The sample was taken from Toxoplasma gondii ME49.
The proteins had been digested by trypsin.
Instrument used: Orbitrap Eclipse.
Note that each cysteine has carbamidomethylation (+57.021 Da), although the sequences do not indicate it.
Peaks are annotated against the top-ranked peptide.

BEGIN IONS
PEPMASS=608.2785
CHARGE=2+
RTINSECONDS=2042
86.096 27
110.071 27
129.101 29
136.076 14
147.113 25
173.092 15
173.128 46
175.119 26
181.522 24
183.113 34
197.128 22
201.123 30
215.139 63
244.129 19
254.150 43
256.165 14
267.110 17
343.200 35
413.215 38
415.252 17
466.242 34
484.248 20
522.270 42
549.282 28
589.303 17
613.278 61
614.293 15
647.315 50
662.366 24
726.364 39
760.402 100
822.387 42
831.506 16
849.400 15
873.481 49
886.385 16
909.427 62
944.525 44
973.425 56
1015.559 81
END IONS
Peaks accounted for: 175.119 = y1 +R, 466.242 = y3 +YQ, 613.278 = y4 +M[+15.9949], 726.364 = y5 +I, 886.385 = y6 +C, 973.425 = y7 +S, 549.282 = y4-CH4SO, 662.366 = y5-CH4SO, 909.427 = y7-CH4SO, 215.139 = a2, 86.096 = imm. L/I, 136.076 = imm. Y
Leading candidate: ELSCIM[+15.9949]YQR, 99%
Mods: oxidation on M6 | Formula: C50H82N14O17S2 | Calculated monoisotopic mass: 1214.5424 Da | Mass error: +0.1 ppm | Bonds covered: 6 of 8 | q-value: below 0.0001 | From protein: Bifunctional dihydrofolate reductase-thymidylate synthase (Q07422) | Residues: 502-510 | Species: Toxoplasma gondii | Neutral mass: 1214.542 Da
Probable co-eluting peptide: VTAAILYAHEK, charge 2, m/z 608.34; its peaks: 147.113 = y1, 201.123 = b2, 343.200 = b4, 413.215 = y3, 647.315 = y5, 760.402 = y6, 873.481 = y7, 944.525 = y8, 1015.559 = y9